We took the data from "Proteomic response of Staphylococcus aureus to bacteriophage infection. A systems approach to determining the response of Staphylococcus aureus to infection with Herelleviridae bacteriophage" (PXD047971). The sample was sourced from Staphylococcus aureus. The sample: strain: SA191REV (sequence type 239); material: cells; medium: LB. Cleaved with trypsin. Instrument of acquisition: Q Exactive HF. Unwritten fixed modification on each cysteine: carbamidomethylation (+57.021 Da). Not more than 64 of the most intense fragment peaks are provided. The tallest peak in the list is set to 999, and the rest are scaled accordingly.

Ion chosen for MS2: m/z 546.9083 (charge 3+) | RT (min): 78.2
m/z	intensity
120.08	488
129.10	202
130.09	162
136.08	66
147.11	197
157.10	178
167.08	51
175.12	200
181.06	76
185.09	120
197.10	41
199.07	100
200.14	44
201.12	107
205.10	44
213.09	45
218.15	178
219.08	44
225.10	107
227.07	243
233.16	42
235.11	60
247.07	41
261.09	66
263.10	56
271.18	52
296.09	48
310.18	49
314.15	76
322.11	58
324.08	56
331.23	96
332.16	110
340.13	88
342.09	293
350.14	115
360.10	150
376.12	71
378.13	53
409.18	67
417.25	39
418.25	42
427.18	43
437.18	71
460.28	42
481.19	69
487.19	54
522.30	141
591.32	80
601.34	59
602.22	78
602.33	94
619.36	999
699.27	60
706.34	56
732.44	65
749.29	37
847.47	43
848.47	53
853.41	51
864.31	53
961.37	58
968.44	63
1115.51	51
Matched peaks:
147.11	y1 +K
218.15	y2 +A
331.23	y3 +L
460.28	y4 +E
591.32	y5 +M
706.34	y6 +D
853.41	y7 +F
968.44	y8 +D
1115.51	y9 +F
185.09	b2 +SP
129.10	y1-H2O
130.09	y1-NH3
200.14	y2-H2O
201.12	y2-NH3
167.08	b2-H2O
157.10	a2
322.11	int DSH-H2O
340.13	int DSH
376.12	int DME
378.13	int DFD
437.18	int PDSH
487.19	int DSHF
699.27	int PDSHFD
120.08	imm(F)
Proposed peptides:
- SPDSHFDFDMELAK | confident, 99%
Mods: none
Monoisotopic mass: 1637.7032 Da
Error: -0.1 ppm
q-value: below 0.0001
Taxon: Staphylococcus aureus
Order not fixed by the main ion series: S1-P2, D3-H5
Probable second peptide in the scan: EDDIPSFIR (2+), giving y1 175.12, b3 360.10, y4 522.30, y5 619.36, y6 732.44, y7 847.47